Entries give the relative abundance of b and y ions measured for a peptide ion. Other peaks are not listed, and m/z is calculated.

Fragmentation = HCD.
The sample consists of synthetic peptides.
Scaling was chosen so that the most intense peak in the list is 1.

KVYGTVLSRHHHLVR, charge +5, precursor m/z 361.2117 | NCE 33
[175.119,1.00] y1+
[194.139,0.01] y3++
[221.135,0.02] y5+++
[228.171,0.10] b2+
[262.669,0.63] y4++
[274.187,0.69] y2+
[275.155,0.02] b5++
[331.198,0.23] y5++
[347.865,0.17] y8+++
[385.560,0.55] y9+++
[387.271,0.83] y3+
[391.234,0.08] b3+
[399.728,0.09] y6++
[418.583,0.16] y10+++
[448.255,0.07] b4+
[452.265,0.02] y11+++
[471.272,0.04] y12+++
[477.778,0.03] y7++
[521.294,0.38] y8++
[524.330,0.36] y4+
[549.303,0.06] b5+
[577.836,0.44] y9++
[627.371,0.10] y10++
[661.389,0.08] y5+
[798.448,0.06] y6+

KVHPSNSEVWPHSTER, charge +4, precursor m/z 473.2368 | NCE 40
[175.119,0.43] y1+
[228.171,0.03] b2+
[315.154,0.32] y5++
[332.182,0.01] b6++
[363.680,0.33] y6++
[365.230,0.25] b3+
[405.209,0.09] y3+
[440.220,0.02] b8++
[456.720,0.06] y7++
[492.241,0.52] y4+
[614.291,0.03] y10++
[629.300,0.33] y5+
[631.320,0.02] b11++
[663.357,0.03] b6+
[726.353,1.00] y6+
[879.432,0.04] b8+
[912.432,0.19] y7+
[978.500,0.02] b9+
[1011.501,0.05] y8+
[1140.543,0.02] y9+

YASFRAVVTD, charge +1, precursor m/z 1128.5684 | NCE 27
[625.309,0.56] b5+
[696.346,0.16] b6+
[795.415,0.16] b7+
[894.468,0.43] y8+
[894.483,0.43] b8+
[965.505,0.06] y9+
[995.531,1.00] b9+

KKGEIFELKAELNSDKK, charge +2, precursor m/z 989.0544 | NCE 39
[147.113,0.51] y1+
[257.197,0.98] b2+
[275.208,1.00] y2+
[314.219,0.21] b3+
[443.261,0.54] b4+
[477.267,0.34] y4+
[556.345,0.35] b5+
[591.310,0.45] y5+
[703.414,0.31] b6+
[704.394,0.41] y6+
[832.449,0.31] y14++
[832.456,0.31] b7+
[833.436,0.25] y7+
[904.473,0.81] y8+
[945.540,0.43] b8+
[1032.568,0.65] y9+
[1274.695,0.26] y11+
[1421.763,0.37] y12+

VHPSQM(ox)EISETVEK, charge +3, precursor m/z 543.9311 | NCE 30
[147.113,0.10] y1+
[237.135,0.38] b2+
[275.143,0.04] b5++
[276.155,0.10] y2+
[346.677,0.01] y6++
[348.660,0.15] b6++
[375.224,0.06] y3+
[403.219,0.02] y7++
[413.182,0.16] b7++
[421.219,0.02] b4+
[476.271,0.10] y4+
[513.240,0.02] b9++
[549.278,0.23] b5+
[605.314,0.11] y5+
[692.346,1.00] y6+
[696.313,0.12] b6+
[697.329,0.15] y12++
[805.430,0.25] y7+
[825.356,0.35] b7+
[934.473,0.12] y8+

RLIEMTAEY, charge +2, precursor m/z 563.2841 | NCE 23
[182.081,1.00] y1+
[311.124,0.08] y2+
[408.226,0.22] b7++
[643.360,0.07] b5+
[744.407,0.20] b6+
[815.444,0.82] b7+
[944.487,0.73] b8+

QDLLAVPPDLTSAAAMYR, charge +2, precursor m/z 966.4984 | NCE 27
[244.093,0.03] b2+
[357.177,0.06] b3+
[470.261,0.03] b4+
[541.298,0.11] b5+
[640.366,0.11] b6+
[646.819,0.16] y12++
[983.498,0.02] y9+
[1098.525,0.02] y10+
[1195.578,0.03] y11+
[1292.630,1.00] y12+
[1391.699,0.08] y13+
[1392.737,0.03] b14+
[1462.736,0.06] y14+
[1463.774,0.02] b15+
[1575.820,0.01] y15+